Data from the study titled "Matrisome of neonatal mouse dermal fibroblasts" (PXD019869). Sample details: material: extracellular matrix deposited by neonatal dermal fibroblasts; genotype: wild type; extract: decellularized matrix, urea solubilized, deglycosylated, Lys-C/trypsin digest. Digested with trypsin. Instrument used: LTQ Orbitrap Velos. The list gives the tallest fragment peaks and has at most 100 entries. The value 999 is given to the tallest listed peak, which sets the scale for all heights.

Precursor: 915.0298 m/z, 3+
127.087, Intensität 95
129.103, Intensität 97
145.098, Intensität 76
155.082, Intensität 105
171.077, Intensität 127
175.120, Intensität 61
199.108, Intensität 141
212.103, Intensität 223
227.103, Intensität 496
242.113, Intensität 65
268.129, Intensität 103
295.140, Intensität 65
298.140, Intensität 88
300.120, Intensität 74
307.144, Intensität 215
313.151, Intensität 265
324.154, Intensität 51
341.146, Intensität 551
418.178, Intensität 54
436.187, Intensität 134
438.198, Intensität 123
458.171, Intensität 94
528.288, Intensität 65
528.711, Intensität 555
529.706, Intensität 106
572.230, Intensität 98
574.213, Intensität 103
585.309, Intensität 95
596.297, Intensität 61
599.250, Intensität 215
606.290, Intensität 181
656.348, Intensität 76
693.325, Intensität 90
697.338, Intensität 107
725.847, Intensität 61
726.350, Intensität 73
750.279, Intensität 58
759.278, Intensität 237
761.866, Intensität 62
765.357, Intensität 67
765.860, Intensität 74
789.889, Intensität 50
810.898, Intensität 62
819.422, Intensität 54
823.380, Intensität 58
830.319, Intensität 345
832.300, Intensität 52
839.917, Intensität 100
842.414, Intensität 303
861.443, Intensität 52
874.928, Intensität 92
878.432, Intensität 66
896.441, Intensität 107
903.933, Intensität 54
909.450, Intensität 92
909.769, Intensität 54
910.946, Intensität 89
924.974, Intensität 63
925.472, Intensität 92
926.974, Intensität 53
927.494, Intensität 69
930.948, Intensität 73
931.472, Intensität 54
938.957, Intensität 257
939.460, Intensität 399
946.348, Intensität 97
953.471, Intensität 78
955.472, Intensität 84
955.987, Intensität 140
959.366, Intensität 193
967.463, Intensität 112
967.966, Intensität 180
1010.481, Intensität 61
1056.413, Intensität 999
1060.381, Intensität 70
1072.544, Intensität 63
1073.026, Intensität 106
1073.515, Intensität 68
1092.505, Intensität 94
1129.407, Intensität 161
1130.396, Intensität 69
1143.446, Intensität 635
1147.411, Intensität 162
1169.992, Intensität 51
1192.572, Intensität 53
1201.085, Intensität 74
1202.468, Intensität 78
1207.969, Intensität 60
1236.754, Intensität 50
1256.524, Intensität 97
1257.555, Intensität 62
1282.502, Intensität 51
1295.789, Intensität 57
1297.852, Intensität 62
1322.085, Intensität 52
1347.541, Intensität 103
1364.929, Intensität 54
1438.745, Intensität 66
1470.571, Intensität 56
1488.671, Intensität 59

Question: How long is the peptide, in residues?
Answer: 25 residues in total.

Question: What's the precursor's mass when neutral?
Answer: Neutral mass: 2742.068 Da; formula: (m/z − 1.00728) × 3.

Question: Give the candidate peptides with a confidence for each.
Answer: GGPEPPASSEM[Oxidation]DDNSLSPEAC[Carbamidomethyl]YEC[Carbamidomethyl]K [0.99]

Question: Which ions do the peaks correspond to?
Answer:
* 129.10 = y1-H2O
* 212.10 = b3
* 298.14 = int. PEA
* 307.14 = y2
* 313.15 = a4
* 324.15 = int. PEP
* 341.15 = b4
* 418.18 = y3-H2O
* 436.19 = y3
* 438.20 = b5
* 458.17 = int. PEAC[Carbamidomethyl]
* 528.71 = y8(2+)
* 572.23 = y9(2+)
* 599.25 = y4
* 606.29 = b7
* 693.33 = b8
* 750.28 = int. PEAC[Carbamidomethyl]YE
* 759.28 = y5
* 830.32 = y6
* 959.37 = y7
* 1143.45 = y9
* 1256.52 = y10

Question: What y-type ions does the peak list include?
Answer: y2, y3, y4, y5, y6, y7, y8, y9 and y10.